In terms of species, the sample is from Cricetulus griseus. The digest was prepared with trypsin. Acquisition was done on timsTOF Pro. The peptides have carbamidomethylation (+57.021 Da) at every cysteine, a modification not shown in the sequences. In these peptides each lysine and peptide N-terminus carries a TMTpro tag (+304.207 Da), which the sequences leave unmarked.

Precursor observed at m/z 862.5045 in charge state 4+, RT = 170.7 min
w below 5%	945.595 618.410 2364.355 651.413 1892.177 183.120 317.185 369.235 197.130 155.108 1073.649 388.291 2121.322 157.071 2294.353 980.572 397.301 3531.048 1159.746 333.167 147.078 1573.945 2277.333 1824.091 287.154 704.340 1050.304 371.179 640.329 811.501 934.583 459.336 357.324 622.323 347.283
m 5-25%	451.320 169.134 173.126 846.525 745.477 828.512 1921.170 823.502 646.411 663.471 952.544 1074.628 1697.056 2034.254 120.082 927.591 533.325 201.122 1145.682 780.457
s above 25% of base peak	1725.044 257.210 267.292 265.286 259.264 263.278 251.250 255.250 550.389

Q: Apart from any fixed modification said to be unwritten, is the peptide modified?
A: Nope.

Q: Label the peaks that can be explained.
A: y1 = 451.320 | y2 = 550.389 | y3 = 663.471 | y4 = 823.502 | y5 = 952.544 | b2 = 533.325 | b3 = 646.411 | b4 = 745.477 | b5 = 846.525 | b6 = 945.595 | b7 = 1074.628 | b8 = 1145.682 | b10 = 1725.044 | b12 = 1921.170 | b13 = 2034.254 | b5-H2O = 828.512 | b6-H2O = 927.591 | b16-H2O = 2277.333 | b17-H2O = 2364.355 | a3 = 618.410 | a10 = 1697.056 | int. AFK = 651.413 | int. EAFK = 780.457 | F immonium = 120.082

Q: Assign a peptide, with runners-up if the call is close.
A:
  LDLVTVEAFKPVLSSSSLECLVK: confident, 99%

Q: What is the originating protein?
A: Proteasome assembly chaperone 1 (Psmg1, G3I054), residues 243 to 265 (shared; other genes: 3).

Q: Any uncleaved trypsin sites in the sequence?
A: No.